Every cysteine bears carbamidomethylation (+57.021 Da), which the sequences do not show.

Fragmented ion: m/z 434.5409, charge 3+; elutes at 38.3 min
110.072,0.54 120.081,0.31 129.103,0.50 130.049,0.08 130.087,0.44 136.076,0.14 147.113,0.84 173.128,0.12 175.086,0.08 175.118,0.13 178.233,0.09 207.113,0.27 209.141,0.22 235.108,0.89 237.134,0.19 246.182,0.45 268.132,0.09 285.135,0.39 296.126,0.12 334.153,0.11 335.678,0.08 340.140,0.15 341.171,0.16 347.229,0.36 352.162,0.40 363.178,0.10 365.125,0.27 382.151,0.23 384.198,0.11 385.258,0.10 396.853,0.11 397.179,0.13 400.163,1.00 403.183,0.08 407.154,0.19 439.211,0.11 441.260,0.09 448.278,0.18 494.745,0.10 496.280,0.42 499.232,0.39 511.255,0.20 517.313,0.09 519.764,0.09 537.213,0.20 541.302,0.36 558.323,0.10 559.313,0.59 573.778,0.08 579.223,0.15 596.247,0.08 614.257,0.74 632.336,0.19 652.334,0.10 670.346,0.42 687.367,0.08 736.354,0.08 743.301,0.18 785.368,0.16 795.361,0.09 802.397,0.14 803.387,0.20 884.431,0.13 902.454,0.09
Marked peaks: 147.11 y1; 246.18 y2; 347.23 y3; 448.28 y4; 559.31 y5; 803.39 y7; 902.45 y8; 400.16 b3; 499.23 b4; 614.26 b5; 743.30 b6; 129.10 y1-H2O; 130.09 y1-NH3; 541.30 y5-H2O; 670.35 y6-H2O; 335.68 y6-H2O++; 785.37 y7-H2O; 884.43 y8-H2O; 511.26 y9-H2O++; 382.15 b3-H2O; 596.25 b5-H2O; 235.11 a2; 209.14 internal HV-CO; 237.13 internal HV; 285.14 internal FH; 352.16 internal HVD; 110.07 H immonium; 120.08 F immonium
Match: DFHVDEQ(-17.03)TTVK, probable
Error: +5.6 ppm
Share of listed intensity explained: 69%
Species: Bos taurus
Precursor neutral mass: 1300.601 Da
Order not shown by the fragments: D1-H3

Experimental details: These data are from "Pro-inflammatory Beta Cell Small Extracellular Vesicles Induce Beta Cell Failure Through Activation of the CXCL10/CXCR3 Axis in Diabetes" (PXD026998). The biological material was derived from Mus musculus. Experimental condition: strain: MIN6; material: small extracellular vesicles from beta cells. The digestion used trypsin. Instrument: Orbitrap Fusion Lumos; fragmentation: HCD.